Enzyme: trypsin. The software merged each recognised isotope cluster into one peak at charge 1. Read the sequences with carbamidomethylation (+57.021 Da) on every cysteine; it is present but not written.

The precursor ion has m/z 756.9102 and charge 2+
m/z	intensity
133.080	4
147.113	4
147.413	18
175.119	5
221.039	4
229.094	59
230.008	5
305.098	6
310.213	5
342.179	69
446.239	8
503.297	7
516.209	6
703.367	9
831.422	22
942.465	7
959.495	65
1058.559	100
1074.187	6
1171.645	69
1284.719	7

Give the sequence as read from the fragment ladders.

The neutral mass is 1511.806 Da for the 2+ precursor at m/z 756.9102.

Beginning at water plus a proton (19.018), read the y ions from the C-terminus:
y1 147.113: +128.095 = K
y ion 503.297: +356.184 = a stretch of undetermined residues
y ion 703.367: +200.070 = a gap that may be A + E (this step gives no order)
y ion 831.422: +128.055 = Q
y ion 959.495: +128.073 = Q
y ion 1058.559: +99.064 = V
y ion 1171.645: +113.086 = L/I
y ion 1284.719: +113.074 = L/I
Step from the last y ion to MH+: 228.09 = a gap that may be D + L/I, or E + V, or M + P, or N + N (this step gives no order)

b ions: N-terminus first, starting mass one proton (1.007):
b2 229.094: +228.087 = a gap that may be M + P, or N + N (this step gives no order)
b3 342.179: +113.085 = L/I

Sequence with mass gaps: (228.087 Da)LLVQQ(200.070 Da)(356.184 Da)K. Mass does not tell L from I, so L stands for either.

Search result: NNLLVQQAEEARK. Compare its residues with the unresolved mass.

The gap of 228.087 is NN, calculated 228.086.
The gap of 200.070 is AE, calculated 200.080.
The gap of 356.184 is EAR, calculated 356.181.
The peptide's calculated mass is 1511.806 Da.

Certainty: near certain
Fragment ions: 147.113 y1; 229.094 b2; 342.179 b3; 503.297 y4; 703.367 y6; 831.422 y7; 942.465 y8-NH3; 959.495 y8; 1058.559 y9; 1171.645 y10; 1284.719 y11